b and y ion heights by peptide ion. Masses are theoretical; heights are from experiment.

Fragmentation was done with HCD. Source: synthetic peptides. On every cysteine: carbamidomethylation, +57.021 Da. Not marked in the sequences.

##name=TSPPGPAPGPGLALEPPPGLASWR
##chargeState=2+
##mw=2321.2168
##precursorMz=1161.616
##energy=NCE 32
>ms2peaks
(175.119) 2 y1
(189.087) 1 b2
(286.140) 1 b3
(361.198) 1 y2
(383.193) 1 b4
(440.214) 1 b5
(448.230) 2 y3
(519.267) 3 y4
(537.267) 1 b6
(608.304) 3 b7
(632.352) 1 y5
(647.351) 1 y12^2
(689.373) 1 y6
(705.357) 1 b8
(762.378) 1 b9
(780.930) 1 y15^2
(786.426) 3 y7
(809.441) 1 y16^2
(857.967) 11 y17^2
(883.478) 5 y8
(893.486) 1 y18^2
(942.012) 2 y19^2
(970.523) 3 y20^2
(980.531) 57 y9
(1019.049) 7 y21^2
(1029.536) 1 b12
(1067.576) 100 y22^2
(1100.573) 1 b13
(1109.574) 5 y10
(1111.092) 1 y23^2
(1213.658) 1 b14
(1222.658) 4 y11
(1293.695) 5 y12
(1342.700) 2 b15
(1406.779) 1 y13
(1463.801) 1 y14
(1560.853) 3 y15
(1617.875) 1 y16
(1714.927) 9 y17
(1785.965) 1 y18
(1883.017) 1 y19
(1940.039) 1 y20
END

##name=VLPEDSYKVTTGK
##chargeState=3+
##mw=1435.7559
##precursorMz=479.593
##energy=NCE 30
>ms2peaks
(147.113) 4 y1
(204.134) 5 y2
(213.160) 15 b2
(253.153) 1 y5^2
(305.182) 4 y3
(317.200) 1 y6^2
(398.732) 1 y7^2
(406.230) 9 y4
(442.248) 2 y8^2
(499.761) 6 y9^2
(505.298) 7 y5
(564.283) 8 y10^2
(612.809) 100 y11^2
(633.393) 4 y6
(669.351) 3 y12^2
(796.456) 3 y7
(883.488) 4 y8
(998.515) 13 y9
(1127.558) 7 y10
END

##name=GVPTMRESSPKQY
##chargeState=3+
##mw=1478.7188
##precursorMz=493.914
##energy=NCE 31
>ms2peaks
(157.097) 40 b2
(182.081) 34 y1
(254.150) 1 b3
(268.147) 4 y4^2
(310.140) 37 y2
(429.711) 4 b8^2
(438.235) 6 y3
(497.751) 2 y8^2
(535.287) 22 y4
(563.271) 67 y9^2
(613.795) 77 y10^2
(622.320) 3 y5
(662.322) 100 y11^2
(709.352) 1 y6
(945.446) 1 b9
(1125.536) 1 y9
END

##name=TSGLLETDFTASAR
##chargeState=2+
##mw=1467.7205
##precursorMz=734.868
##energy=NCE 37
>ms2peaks
(175.119) 20 y1
(189.087) 16 b2
(246.108) 51 b3
(246.156) 4 y2
(333.188) 9 y3
(359.193) 19 b4
(404.225) 9 y4
(472.277) 4 b5
(505.273) 15 y5
(652.341) 74 y6
(767.368) 29 y7
(868.416) 82 y8
(997.458) 100 y9
(1110.543) 77 y10
(1223.627) 6 y11
(1280.648) 12 y12
(1367.680) 1 y13
END

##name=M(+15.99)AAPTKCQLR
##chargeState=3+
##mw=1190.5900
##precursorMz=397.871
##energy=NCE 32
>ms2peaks
(175.119) 24 y1
(219.080) 22 b2
(288.203) 17 y2
(288.650) 7 y4^2
(290.117) 10 b3
(352.697) 17 y5^2
(403.221) 21 y6^2
(416.262) 27 y3
(451.747) 83 y7^2
(487.266) 15 y8^2
(522.785) 3 y9^2
(576.292) 100 y4
(704.387) 41 y5
(805.435) 44 y6
(902.488) 14 y7
END

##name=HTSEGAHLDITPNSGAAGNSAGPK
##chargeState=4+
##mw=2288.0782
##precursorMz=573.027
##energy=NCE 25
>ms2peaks
(147.113) 1 y1
(239.114) 3 b2
(244.166) 3 y2
(301.187) 5 y3
(315.664) 1 y7^2
(326.146) 1 b3
(351.182) 22 y8^2
(360.657) 2 b7^2
(372.224) 3 y4
(386.701) 7 y9^2
(388.188) 1 b11^3
(415.212) 5 y10^2
(417.199) 2 b8^2
(420.539) 1 b12^3
(455.188) 1 b4
(458.553) 8 b13^3
(458.728) 6 y11^2
(459.256) 4 y5
(474.712) 5 b9^2
(487.564) 20 b14^3
(506.571) 11 b15^3
(530.250) 13 b16^3
(531.254) 15 b10^2
(553.929) 2 b17^3
(564.276) 30 y13^2
(581.778) 73 b11^2
(612.306) 1 y20^3
(630.321) 100 y7
(639.961) 1 b20^3
(671.341) 1 y15^2
(684.331) 4 y22^3
(687.326) 29 b13^2
(701.358) 83 y8
(728.855) 1 y16^2
(730.842) 7 b14^2
(759.353) 34 b15^2
(772.395) 21 y9
(794.871) 19 b16^2
(829.416) 13 y10
(833.390) 2 b8
(916.448) 6 y11
(1030.491) 1 y12
(1061.501) 3 b10
(1162.549) 5 b11
END

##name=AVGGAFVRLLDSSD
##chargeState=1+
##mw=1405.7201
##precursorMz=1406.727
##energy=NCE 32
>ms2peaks
(285.156) 3 b4
(356.193) 3 b5
(503.261) 9 b6
(602.330) 5 b7
(758.431) 12 b8
(984.599) 5 b10
(1099.626) 100 b11
(1273.690) 8 b13
END

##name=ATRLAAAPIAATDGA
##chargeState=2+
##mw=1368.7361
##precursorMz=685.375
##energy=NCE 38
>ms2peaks
(147.076) 15 y2
(173.092) 8 b2
(262.103) 13 y3
(328.198) 11 b7^2
(329.193) 7 b3
(363.151) 9 y4
(376.724) 96 b8^2
(433.266) 17 b9^2
(434.188) 3 y5
(442.277) 4 b4
(468.785) 11 b10^2
(505.225) 2 y6
(513.314) 9 b5
(584.352) 20 b6
(655.389) 100 b7
(715.362) 3 y8
(752.441) 6 b8
(865.525) 48 b9
(936.562) 34 b10
(1007.600) 20 b11
(1108.647) 4 b12
(1223.674) 3 b13
END